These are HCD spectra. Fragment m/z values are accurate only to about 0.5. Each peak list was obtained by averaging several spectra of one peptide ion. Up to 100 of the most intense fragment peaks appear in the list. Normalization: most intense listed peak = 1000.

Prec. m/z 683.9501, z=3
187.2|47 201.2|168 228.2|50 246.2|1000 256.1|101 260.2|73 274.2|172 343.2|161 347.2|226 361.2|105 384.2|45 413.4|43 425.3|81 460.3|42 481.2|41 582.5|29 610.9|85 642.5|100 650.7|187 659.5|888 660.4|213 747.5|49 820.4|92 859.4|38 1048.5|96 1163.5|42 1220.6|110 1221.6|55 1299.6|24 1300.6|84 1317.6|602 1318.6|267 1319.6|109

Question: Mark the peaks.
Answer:
ion	m/z
a2+	246.2
b2-H2O+	256.1
b2+	274.2
b3-H2O+	343.2
b3+	361.2
y3+	413.4
b4+	460.3
y9++	582.5
y10++	610.9
y11++	659.5
y5+	660.4
y6+	820.4
y8+	1048.5
y9+	1163.5
y10+	1220.6
y10+ M+1	1221.6
y11-H2O+	1299.6
y11-NH3+	1300.6
y11+	1317.6
y11+ M+1	1318.6

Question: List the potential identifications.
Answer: C[+57.0215]ISVC[+57.0215]LPGDNNC[+57.0215]SC[+57.0215]THR (confident)

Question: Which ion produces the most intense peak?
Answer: Ion a2+ is the peak at m/z 246.2: the first 2 residues (CI), charge 1+, minus CO.

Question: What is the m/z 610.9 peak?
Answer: Peak m/z 610.9 -> y10++: the last 10 residues (GDNNCSCTHR), charge 2+.

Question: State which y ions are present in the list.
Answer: y3, y5, y6, y8, y9, y10 and y11.